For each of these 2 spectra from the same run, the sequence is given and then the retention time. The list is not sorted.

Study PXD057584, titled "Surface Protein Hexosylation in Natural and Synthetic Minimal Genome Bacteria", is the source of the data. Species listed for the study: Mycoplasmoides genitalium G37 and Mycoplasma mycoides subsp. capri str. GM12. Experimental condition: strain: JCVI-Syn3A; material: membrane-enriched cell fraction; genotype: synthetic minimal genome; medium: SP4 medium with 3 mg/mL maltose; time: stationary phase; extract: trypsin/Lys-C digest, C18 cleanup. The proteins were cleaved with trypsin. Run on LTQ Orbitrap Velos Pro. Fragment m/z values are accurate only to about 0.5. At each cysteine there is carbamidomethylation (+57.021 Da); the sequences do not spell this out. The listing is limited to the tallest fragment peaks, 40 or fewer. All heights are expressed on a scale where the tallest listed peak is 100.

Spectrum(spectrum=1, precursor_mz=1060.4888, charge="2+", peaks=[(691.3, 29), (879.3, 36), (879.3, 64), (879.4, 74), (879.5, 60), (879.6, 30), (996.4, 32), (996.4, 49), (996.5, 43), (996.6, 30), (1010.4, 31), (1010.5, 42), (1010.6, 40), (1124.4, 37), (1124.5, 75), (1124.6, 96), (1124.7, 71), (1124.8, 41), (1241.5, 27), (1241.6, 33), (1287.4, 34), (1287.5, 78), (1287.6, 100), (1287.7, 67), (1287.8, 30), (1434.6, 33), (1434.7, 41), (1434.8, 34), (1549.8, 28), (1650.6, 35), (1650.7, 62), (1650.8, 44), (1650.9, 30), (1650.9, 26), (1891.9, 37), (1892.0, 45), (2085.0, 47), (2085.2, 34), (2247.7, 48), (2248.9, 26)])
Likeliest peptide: VEQITDFYNMGMLTNSEK, 99%
Annotation:
mz,ion
691.3,y6
879.4,y8
996.4,b8
1010.5,y9
1124.6,y10
1241.6,b10
1287.6,y11
1434.7,y12
1549.8,y13
1650.7,y14
1892.0,y16
Elution time: 91.3 minutes

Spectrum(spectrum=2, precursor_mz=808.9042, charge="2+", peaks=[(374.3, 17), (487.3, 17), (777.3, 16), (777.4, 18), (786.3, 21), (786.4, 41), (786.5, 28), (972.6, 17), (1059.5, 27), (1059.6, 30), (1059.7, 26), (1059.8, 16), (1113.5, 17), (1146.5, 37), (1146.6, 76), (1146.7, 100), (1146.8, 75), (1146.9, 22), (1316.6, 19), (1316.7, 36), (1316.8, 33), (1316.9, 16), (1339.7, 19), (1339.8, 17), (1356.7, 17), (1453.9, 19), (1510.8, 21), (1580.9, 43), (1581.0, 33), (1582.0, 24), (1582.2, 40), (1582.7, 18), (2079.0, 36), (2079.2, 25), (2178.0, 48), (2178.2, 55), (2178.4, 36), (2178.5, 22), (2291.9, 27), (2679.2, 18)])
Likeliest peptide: WNGISSNNQELINK, 99%
Annotation:
mz,ion
374.3,y3
487.3,y4
972.6,y8
1059.6,y9
1113.5,b10-NH3
1146.7,y10
1316.7,y12
1339.7,b12-NH3
1356.7,b12
1453.9,b13-NH3
Elution time: 58.6 minutes